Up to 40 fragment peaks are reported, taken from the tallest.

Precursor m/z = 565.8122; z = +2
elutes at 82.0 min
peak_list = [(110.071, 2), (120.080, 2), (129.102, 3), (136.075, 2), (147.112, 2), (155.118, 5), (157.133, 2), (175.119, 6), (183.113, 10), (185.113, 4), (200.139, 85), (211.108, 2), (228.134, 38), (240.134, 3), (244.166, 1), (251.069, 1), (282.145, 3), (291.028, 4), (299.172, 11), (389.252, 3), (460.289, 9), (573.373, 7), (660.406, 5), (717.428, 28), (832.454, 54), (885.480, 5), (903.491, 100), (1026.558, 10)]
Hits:
1) NLADGSIATLR	99%
Modifications: none
Elemental formula: C47H83N15O17
Theoretical neutral mass: 1129.6091 Da
Precursor error: +0.6 ppm
Share of listed intensity explained: 87%
Cleavages seen: 8 of 10
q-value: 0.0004
Specificity: one end was not made by the enzyme
Assignments: y1 (175.119), a2 (200.139), b2-NH3 (211.108), b2 (228.134), b3-NH3 (282.145), b3 (299.172), y3 (389.252), y4 (460.289), y5 (573.373), y6 (660.406), y7 (717.428), y8 (832.454), y9-H2O (885.480), y9 (903.491)

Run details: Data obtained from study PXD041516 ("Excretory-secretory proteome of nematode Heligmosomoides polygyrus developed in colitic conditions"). The sample derives from Heligmosomoides polygyrus bakeri. Protease: trypsin. The peptides were measured on LTQ Orbitrap Elite.